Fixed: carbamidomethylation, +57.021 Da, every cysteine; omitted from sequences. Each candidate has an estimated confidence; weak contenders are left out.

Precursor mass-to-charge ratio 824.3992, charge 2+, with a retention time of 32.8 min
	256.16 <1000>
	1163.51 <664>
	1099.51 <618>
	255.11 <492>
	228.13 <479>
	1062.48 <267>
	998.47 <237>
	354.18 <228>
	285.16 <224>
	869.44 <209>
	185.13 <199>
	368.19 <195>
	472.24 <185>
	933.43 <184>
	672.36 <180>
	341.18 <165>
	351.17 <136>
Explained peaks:
mz,ion
185.13,y1
256.16,y2
472.24,y4
672.36,y6
933.43,y8
1062.48,y9
228.13,b2
285.16,b3
869.44,y8-CH4SO
368.19,b4-H2O
Peptide matches:
- INGTVTENM[Oxidation]SLTDAR[Label:13C(6)15N(4)] - 0.99
PTMs: oxidation on M9 and a heavy SILAC label on R15 | Intensity explained: 55% | Backbone bonds with an ion: 8 of 14 | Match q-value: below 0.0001 | Protein: Tight junction protein 2 (TJP2, Q9UDY2) | Observed mass: 1646.784 Da

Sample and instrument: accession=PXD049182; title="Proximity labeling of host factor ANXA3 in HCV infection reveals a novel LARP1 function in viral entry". Recorded for this sample: organism: Homo sapiens; hepatitis C virus; strain: Huh7.5; material: cell lysate streptavidin pull-down; extract: biotinylated proteins, streptavidin enrichment, in-gel trypsin digest. Protease: trypsin. These are HCD spectra acquired on Q Exactive.